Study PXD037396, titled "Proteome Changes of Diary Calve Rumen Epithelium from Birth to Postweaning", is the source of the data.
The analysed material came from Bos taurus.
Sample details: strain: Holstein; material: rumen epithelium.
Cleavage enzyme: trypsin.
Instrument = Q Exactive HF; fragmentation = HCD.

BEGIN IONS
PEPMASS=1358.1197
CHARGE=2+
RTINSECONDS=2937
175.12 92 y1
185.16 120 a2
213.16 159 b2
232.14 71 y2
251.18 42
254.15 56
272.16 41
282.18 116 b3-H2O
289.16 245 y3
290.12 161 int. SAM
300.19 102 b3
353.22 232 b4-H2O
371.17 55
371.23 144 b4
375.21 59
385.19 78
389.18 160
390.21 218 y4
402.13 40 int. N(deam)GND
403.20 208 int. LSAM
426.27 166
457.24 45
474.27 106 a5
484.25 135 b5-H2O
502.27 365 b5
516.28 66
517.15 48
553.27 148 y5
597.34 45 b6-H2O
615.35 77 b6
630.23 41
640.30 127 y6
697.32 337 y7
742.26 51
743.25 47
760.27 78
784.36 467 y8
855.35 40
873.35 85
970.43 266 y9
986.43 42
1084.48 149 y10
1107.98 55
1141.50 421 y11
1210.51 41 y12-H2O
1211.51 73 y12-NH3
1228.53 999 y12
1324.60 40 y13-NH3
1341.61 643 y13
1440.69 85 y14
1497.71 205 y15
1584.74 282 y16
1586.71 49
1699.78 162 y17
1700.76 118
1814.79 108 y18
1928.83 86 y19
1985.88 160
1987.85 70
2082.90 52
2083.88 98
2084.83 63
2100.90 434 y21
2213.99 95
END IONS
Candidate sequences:
- VLSAMIN(deam)GNDDSGVISGNWSGSYTGGR [probable, 95%]
Formula: C113H175N33O43S
Theoretical neutral mass: 2714.2242 Da
Mass error: +0.2 ppm
Bond coverage: 24 of 26
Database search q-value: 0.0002
Protein: Protein-glutamine gamma-glutamyltransferase E (TGM3, A6QP57)
Taxon: Bos taurus
Order not fixed by the main ion series: V1-L2, N7-G8